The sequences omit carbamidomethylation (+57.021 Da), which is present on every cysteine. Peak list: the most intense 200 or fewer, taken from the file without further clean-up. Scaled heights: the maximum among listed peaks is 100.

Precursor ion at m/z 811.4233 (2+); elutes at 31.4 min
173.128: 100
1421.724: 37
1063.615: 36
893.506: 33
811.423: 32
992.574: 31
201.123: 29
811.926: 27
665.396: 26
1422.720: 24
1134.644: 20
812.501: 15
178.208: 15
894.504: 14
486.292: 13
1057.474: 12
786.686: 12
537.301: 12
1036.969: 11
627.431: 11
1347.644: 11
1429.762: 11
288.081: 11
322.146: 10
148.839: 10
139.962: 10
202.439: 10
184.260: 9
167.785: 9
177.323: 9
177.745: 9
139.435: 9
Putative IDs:
  SIGDDAAVLDFKDKK, probability 99%
PTMs: none
Formula: C71H116N18O25
Mass error: -2.4 ppm
Cleavages seen: 7 of 14
Protein match: Thiamine-monophosphate kinase (thiL, A5FLT7)
Location: 38-52
Protein's organism: Flavobacterium johnsoniae
Observed mass: 1620.832 Da
Peaks accounted for:
m/z 173.13: a2
m/z 201.12: b2
m/z 288.08: GDD internal
m/z 665.40: y5
m/z 811.42: precursor 2+
m/z 811.93: precursor 2+ M+1
m/z 893.51: y7
m/z 894.50: y7 M+1
m/z 992.57: y8
m/z 1063.62: y9
m/z 1134.64: y10
m/z 1347.64: b13
m/z 1421.72: y13
m/z 1422.72: y13 M+1

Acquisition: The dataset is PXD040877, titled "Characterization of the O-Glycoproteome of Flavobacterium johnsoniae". The specimen is from Flavobacterium johnsoniae UW101. Conditions of this sample: strain: UW101; extract: SDS-PAGE gel bands, trypsin digest. Digested with trypsin. Instrument | Orbitrap Fusion Lumos.